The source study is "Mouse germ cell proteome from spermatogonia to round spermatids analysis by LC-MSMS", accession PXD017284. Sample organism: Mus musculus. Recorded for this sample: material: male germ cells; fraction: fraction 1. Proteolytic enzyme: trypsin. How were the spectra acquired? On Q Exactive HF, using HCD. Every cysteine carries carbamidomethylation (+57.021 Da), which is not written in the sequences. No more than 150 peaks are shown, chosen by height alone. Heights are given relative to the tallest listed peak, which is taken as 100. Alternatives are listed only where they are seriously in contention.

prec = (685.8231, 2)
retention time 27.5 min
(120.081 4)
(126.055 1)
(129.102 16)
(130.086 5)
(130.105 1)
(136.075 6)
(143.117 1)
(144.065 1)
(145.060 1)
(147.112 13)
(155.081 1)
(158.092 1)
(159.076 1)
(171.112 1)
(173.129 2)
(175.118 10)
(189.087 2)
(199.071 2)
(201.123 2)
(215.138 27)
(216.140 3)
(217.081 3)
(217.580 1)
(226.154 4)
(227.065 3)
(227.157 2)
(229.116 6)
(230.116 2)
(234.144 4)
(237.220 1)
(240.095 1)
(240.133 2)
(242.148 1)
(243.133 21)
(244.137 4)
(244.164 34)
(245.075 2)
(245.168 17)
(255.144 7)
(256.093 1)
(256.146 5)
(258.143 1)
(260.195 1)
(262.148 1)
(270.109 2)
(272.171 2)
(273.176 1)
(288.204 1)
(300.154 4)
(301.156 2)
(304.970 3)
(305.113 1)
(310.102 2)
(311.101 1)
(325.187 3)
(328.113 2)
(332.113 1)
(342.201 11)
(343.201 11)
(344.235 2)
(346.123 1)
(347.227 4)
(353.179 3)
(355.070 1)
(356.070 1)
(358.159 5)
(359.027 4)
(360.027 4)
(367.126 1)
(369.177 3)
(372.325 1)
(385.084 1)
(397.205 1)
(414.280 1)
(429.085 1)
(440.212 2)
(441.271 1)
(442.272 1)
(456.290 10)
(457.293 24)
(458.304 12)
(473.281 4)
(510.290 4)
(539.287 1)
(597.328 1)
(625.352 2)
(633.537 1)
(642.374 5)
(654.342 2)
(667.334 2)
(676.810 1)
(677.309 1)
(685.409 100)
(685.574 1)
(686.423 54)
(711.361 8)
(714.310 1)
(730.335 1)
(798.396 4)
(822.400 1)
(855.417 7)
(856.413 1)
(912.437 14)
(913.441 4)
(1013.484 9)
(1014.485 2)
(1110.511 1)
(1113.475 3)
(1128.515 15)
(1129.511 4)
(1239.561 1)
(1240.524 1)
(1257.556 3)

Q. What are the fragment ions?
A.
147.11 → y1
260.20 → y2
347.23 → y3
510.29 → y4
654.34 → y6
711.36 → y7
798.40 → y8
855.42 → y9
912.44 → y10
1013.48 → y11
1128.52 → y12
1257.56 → y13
243.13 → b2
358.16 → b3
129.10 → y1-H2O
130.09 → y1-NH3
1110.51 → y12-H2O
1240.52 → y13-NH3
215.14 → a2
676.81 → precursor-H2O 2+
328.11 → internal EDT-H2O
346.12 → internal EDT
136.08 → imm(Y)
130.11 → y1-H2O M+1
216.14 → a2 M+1
244.14 → b2 M+1
677.31 → precursor-H2O 2+ M+1
856.41 → y9 M+1
913.44 → y10 M+1
1014.49 → y11 M+1
1129.51 → y12 M+1

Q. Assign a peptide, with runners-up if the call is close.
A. IEDTGGSGGSYSIK
Match confidence: 99%

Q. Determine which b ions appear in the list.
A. b2 and b3.

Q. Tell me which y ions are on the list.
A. y1, y2, y3, y4, y6, y7, y8, y9, y10, y11, y12 and y13.

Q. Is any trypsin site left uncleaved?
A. No.

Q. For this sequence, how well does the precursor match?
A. The calculated m/z equals 685.8253; accordingly, the error equals -3.3 ppm.